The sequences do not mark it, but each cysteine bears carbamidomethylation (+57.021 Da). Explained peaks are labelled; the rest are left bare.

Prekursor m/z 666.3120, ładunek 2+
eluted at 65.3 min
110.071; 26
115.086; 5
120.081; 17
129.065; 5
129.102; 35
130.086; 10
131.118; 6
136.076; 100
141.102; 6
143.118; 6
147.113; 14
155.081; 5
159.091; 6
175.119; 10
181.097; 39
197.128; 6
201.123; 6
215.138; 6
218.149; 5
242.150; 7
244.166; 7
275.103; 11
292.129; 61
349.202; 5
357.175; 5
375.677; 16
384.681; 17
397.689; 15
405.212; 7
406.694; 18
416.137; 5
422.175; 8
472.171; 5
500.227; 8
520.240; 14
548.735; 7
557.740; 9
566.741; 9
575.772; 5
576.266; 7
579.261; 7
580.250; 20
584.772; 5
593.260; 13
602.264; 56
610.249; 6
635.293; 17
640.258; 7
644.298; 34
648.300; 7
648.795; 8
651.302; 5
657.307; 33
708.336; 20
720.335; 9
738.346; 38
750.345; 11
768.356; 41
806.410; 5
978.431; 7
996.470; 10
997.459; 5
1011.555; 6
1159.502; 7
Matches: no reliable match
Neutral mass: 1330.609 Da

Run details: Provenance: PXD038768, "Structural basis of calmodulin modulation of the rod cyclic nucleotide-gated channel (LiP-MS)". Organism(s): Bos taurus. Sample conditions: material: rod outer segment membranes. Enzyme: trypsin. Recorded with HCD fragmentation (instrument: Orbitrap Exploris 480).